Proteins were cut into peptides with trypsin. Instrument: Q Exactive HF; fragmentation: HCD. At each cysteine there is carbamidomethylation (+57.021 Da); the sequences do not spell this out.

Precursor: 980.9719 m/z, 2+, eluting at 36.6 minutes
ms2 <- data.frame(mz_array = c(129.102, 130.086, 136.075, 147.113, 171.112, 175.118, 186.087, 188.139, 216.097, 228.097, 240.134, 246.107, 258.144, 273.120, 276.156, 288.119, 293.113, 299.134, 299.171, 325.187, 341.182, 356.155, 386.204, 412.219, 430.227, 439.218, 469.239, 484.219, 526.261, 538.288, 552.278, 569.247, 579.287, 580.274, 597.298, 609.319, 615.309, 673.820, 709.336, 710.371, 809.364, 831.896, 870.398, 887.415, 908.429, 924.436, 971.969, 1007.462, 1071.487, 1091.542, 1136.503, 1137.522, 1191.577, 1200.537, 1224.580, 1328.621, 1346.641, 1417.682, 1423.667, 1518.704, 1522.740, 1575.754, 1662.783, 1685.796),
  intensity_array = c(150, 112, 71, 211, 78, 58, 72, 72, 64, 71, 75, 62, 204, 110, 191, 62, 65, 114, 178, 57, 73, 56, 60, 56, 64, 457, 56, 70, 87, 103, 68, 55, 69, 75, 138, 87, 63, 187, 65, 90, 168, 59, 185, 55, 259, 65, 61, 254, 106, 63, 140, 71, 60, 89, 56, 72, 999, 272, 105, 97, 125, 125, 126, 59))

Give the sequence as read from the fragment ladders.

From precursor m/z 980.9719 and charge 2+, the neutral mass comes to 1959.929 Da.

We read the y series from the C-terminus, starting from water plus a proton (19.018):
y1 147.113: +128.095 = K
y2 276.156: +129.043 = E
y3 439.218: +163.062 = Y
y4 538.288: +99.070 = V
y5 609.319: +71.031 = A
y6 710.371: +101.052 = T
y7 870.398: +160.027 = C(+57.02)
y8 1007.462: +137.064 = H
y9 1136.503: +129.041 = E
y11 1346.641: +210.138 = a gap that may be L/I + P (this step gives no order)
y12 1417.682: +71.041 = A
y14 1575.754: +158.072 = a gap that may be A + S, or G + T (this step gives no order)
y15 1662.783: +87.029 = S
Whole peptide (MH+) minus the last y ion: 298.15 = residues not identified by this step

b ladder as read from the N-terminus, with a proton (1.007) as the base:
b2 171.112: +170.105 = a gap that may be A + V, or G + L/I (this step gives no order)
b3 299.171: +128.059 = Q
b4 386.204: +87.033 = S
b ion 615.309: +229.105 = a gap that may be Q + T (this step gives no order)
b ion 1091.542: +476.233 = residues not identified by this step
b ion 1423.667: +332.125 = residues not identified by this step
b ion 1522.740: +99.073 = V
b ion 1685.796: +163.056 = Y
Subtract the last b ion from the whole peptide (MH+, less water): 257.13 = a gap that may be A + W, or E + K, or R + T (this step gives no order)

These singly charged ions give only part of the sequence: [170.105 Da]QS[158.072 Da]A[210.138 Da]EHCTAVYEK.

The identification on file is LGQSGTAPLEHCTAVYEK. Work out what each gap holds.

The gap of 170.105 is LG, calculated 170.106.
The gap of 158.072 is GT, calculated 158.069.
The gap of 210.138 is PL, calculated 210.137.
Its calculated mass is 1959.936 Da, and the precursor gives 1959.929.

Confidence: almost certain, 99%
Annotated peaks: 147.113 (y1 +K), 276.156 (y2 +E), 439.218 (y3 +Y), 538.288 (y4 +V), 609.319 (y5 +A), 710.371 (y6 +T), 870.398 (y7 +C), 1007.462 (y8 +H), 1136.503 (y9 +E), 1346.641 (y11 +PL), 673.820 (y11^2), 1417.682 (y12 +A), 709.336 (y12^2), 1518.704 (y13 +T), 1575.754 (y14 +G), 1662.783 (y15 +S), 831.896 (y15^2), 924.436 (y17^2 +GQ), 171.112 (b2 +LG), 299.171 (b3 +Q), 386.204 (b4 +S), 615.309 (b7 +GTA), 1091.542 (b11), 1423.667 (b14 +CTA), 1522.740 (b15 +V), 1685.796 (b16 +Y), 129.102 (y1-H2O), 130.086 (y1-NH3), 258.144 (y2-H2O), 1328.621 (y11-H2O), 887.415 (y16-NH3^2), 526.261 (b6-H2O), 597.298 (b7-H2O), 971.969 (precursor-H2O^2), 186.087 (int. GQ), 216.097 (int. QS), 228.097 (int. SGT-H2O), 246.107 (int. SGT), 273.120 (int. GQS), 293.113 (int. YE), 136.075 (Y immonium)